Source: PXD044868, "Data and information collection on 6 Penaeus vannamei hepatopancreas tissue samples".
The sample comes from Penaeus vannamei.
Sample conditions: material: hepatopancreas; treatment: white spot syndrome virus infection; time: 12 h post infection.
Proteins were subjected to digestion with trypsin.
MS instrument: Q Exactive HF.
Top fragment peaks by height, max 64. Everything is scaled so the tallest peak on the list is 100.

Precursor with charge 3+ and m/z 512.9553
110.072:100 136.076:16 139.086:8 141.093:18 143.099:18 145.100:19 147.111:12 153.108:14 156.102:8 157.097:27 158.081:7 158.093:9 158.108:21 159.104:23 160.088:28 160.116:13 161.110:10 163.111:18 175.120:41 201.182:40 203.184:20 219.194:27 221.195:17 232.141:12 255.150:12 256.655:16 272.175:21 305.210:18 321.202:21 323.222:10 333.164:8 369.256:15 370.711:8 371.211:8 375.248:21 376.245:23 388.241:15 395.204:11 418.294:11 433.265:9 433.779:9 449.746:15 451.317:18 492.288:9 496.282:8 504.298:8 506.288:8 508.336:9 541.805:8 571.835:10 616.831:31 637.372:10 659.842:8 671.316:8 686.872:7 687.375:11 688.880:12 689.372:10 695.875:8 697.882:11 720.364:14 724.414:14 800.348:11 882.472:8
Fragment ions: {"y(1)+": 175.12, "cleaved tag": 305.21, "Y immonium": 136.08, "b(1)++": 369.26, "y(2)+": 232.14, "y(3)+": 395.20, "y(6)+": 800.35, "b(4)++": 571.84, "b(2)++": 433.78, "y(1)-NH3+": 158.09, "y(5)+": 671.32}
Sequence: [+304.2054]-K[+304.2054]EFEYGR
Confidence in the match: 70%
Neutral mass: 1535.844 Da